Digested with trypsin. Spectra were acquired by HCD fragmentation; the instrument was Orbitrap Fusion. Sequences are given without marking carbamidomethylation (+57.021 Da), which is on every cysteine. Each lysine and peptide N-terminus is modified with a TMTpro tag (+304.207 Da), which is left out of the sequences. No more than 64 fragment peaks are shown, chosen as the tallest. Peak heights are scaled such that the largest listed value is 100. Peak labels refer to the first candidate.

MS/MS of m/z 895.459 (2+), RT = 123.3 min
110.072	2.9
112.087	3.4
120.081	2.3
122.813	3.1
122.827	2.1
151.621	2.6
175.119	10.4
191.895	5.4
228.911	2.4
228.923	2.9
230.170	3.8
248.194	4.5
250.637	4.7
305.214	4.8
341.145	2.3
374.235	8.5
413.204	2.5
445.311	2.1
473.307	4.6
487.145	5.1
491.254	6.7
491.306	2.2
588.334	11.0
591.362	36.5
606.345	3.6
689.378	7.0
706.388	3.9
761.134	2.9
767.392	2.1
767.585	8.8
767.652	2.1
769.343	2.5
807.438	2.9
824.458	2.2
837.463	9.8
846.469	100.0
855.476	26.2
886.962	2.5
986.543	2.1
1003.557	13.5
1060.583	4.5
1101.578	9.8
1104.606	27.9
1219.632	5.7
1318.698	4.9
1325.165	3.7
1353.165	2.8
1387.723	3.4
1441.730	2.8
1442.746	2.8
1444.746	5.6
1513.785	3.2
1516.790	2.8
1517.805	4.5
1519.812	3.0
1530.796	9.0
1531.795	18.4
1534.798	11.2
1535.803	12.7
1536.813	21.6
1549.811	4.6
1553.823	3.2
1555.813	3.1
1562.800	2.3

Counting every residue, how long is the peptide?
Its length is 13 residues.

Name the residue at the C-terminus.
Arginine [R].

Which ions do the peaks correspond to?
y1+ at 175.119, y5+ at 591.362, y6+ at 706.388, y7+ at 807.438, y9+ at 1003.557, y10+ at 1104.606, y11+ at 1219.632, y12+ at 1318.698, b2-H3PO4+ at 473.307, b3-H3PO4+ at 588.334, b4-H3PO4+ at 689.378, b4-H2O+ at 769.343, b7-H3PO4+ at 986.543, b8-H3PO4+ at 1101.578, b12-H3PO4+ at 1517.805, p-H3PO4++ at 846.469, internal VDTP at 413.204, imm R-NH3 at 112.087, imm F at 120.081, intact tag at 305.214

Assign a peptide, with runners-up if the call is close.
S[Phospho]VDTPVTDVGFLR
P(correct): 99%

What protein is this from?
Brain-enriched guanylate kinase-associated protein (Begain, Q68EF6), residues 246 to 258.

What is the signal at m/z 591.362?
m/z 591.362 represents y5+, namely the last 5 residues (VGFLR), charge 1+.